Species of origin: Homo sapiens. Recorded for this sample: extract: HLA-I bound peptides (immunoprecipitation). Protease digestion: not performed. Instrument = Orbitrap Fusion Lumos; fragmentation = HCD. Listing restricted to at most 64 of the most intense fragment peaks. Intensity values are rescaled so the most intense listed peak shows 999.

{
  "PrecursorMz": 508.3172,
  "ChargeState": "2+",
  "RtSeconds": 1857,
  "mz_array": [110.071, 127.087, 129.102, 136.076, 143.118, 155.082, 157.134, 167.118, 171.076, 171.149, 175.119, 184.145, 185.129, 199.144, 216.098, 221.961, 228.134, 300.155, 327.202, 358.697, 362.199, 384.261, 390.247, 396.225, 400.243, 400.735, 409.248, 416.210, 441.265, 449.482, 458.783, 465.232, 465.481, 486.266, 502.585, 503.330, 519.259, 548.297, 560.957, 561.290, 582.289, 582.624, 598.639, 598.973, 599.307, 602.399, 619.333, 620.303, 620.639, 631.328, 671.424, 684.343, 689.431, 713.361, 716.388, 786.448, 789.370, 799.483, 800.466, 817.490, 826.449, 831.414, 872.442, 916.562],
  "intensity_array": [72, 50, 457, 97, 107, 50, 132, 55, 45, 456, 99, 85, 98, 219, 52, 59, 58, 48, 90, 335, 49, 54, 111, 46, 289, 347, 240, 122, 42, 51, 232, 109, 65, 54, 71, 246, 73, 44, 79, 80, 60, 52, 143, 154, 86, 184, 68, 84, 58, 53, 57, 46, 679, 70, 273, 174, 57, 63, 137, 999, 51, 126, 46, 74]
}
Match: VVQSVLSKR - 0.99
Modified residues: none
Formula: C44H82N14O13
Intensity explained: 53%
Cleavages seen: 7 of 8
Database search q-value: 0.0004
Species: Homo sapiens
Peaks accounted for: 175.119 y1 | 390.247 y3 | 503.330 y4 | 602.399 y5 | 689.431 y6 | 817.490 y7 | 409.248 y7++ | 916.562 y8 | 458.783 y8++ | 199.144 b2 | 327.202 b3 | 671.424 y6-H2O | 799.483 y7-H2O | 800.466 y7-NH3 | 400.243 y7-H2O++ | 400.735 y7-NH3++ | 396.225 b4-H2O | 171.149 a2 | 216.098 internal QS | 228.134 internal VQ